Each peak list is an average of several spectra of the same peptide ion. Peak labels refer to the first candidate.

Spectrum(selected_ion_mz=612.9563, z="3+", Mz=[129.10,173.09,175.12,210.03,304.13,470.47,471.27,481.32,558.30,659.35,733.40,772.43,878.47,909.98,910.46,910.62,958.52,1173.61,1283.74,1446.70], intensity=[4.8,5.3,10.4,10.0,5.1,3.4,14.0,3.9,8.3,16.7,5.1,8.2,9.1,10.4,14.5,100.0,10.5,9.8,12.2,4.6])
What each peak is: y1 +R at 175.12, y4 +PQA at 471.27, y5 +S at 558.30, y6 +T at 659.35, y7 +I at 772.43, y8 +W at 958.52, y10 +SQ at 1173.61, y13 +SGE at 1446.70, b2 +TA at 173.09
Candidate: TAM[+15.9949]ASGESQWITSPQAR - 95%
Mods: oxidation on M3
Intensity explained: 33%
Source protein: Riboflavin biosynthesis protein RibD (ribD, P25539)
Order taken from the database: T1-A2, M3-A4, S5-E7, S8-Q9, P14-A16

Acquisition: organism=Escherichia coli. MS/MS fragmentation: HCD.